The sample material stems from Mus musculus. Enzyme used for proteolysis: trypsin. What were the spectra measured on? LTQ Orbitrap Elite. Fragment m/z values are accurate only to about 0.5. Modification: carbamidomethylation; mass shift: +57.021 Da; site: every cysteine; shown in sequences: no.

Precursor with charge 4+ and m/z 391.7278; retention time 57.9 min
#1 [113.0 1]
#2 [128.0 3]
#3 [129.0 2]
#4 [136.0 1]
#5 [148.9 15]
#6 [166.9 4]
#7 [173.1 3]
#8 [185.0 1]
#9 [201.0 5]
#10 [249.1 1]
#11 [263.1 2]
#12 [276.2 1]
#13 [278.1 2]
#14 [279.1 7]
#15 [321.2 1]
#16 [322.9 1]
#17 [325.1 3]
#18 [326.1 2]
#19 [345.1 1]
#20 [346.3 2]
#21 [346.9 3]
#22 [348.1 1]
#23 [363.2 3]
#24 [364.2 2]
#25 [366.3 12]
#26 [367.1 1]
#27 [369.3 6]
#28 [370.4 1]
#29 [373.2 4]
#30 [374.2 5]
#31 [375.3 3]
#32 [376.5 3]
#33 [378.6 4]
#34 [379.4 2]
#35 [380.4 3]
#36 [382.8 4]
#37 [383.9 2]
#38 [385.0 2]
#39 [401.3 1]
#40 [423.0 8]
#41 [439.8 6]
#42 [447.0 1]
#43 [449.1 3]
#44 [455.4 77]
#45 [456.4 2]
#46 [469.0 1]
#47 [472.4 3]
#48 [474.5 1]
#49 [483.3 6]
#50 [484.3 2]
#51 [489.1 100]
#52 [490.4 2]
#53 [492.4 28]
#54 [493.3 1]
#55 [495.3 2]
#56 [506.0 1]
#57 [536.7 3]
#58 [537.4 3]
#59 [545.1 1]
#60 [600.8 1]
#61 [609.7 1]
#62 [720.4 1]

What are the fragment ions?
369.3 y3
366.3 y6 2+
423.0 y7 2+
472.4 y8 2+
455.4 y11 3+
489.1 y12 3+
201.0 b2
492.4 b4
173.1 a2
370.4 y3 isotope
493.3 b4 isotope

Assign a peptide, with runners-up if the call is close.
VTYKEVLSFKPPR (confident)

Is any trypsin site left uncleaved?
No cut occurred after K4, so the count is 1.

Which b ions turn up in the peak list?
b2 and b4.

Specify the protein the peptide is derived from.
Mitogen-activated protein kinase 12 (Mapk12, O08911), residues 343 to 355.

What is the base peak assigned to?
The ion at m/z 489.1 is y12 3+, corresponding to the last 12 residues (TYKEVLSFKPPR), charge 3+.